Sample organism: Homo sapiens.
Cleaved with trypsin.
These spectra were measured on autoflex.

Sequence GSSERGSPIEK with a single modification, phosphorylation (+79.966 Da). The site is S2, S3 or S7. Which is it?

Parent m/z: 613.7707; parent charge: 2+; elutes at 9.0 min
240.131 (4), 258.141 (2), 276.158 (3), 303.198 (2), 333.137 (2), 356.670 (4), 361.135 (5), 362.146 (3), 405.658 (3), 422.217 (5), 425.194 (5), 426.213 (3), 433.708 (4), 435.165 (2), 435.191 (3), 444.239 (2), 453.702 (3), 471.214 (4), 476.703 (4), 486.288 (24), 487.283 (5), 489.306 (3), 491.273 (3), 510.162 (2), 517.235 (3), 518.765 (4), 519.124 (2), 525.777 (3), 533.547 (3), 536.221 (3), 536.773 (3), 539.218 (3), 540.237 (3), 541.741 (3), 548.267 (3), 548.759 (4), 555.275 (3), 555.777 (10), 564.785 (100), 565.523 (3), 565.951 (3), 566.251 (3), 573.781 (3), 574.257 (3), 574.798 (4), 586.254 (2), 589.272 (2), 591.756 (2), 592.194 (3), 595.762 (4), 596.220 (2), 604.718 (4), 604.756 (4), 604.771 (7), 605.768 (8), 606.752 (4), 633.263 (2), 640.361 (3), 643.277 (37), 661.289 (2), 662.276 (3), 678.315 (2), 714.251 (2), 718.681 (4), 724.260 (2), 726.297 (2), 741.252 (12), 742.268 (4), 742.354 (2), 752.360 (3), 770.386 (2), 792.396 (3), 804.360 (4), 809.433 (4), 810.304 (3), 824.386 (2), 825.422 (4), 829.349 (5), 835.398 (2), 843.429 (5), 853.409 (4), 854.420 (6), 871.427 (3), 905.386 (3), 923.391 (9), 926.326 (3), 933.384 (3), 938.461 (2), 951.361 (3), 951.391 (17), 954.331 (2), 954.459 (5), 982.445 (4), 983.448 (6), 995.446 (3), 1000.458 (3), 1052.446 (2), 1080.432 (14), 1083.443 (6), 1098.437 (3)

Checked against b4 at 361.135, y7^2 at 433.708 and b5 at 517.235: S7 fits, no fit for S3. Supporting ion data: b4 at 361.135, y7^2 at 433.708 and y9^2 at 541.741. Fit: S7, not S2. The answer is S7, corresponding to GSSERGS[Phospho]PIEK.

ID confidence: 0.99
Ion assignments:
258.141: y2-H2O
276.158: y2
333.137: a4
361.135: b4
425.194: y7-NH3^2
433.708: y7^2
435.165: internal GS[Phospho]PI
486.288: y4
517.235: b5
541.741: y9^2
564.785: precursor-H3PO4^2
574.257: b6
604.771: precursor-H2O^2
643.277: b7-H3PO4
741.252: b7
853.409: b9-H3PO4
923.391: a9
933.384: b9-H2O
951.391: b9
982.445: b10-H3PO4
995.446: y8
1080.432: b10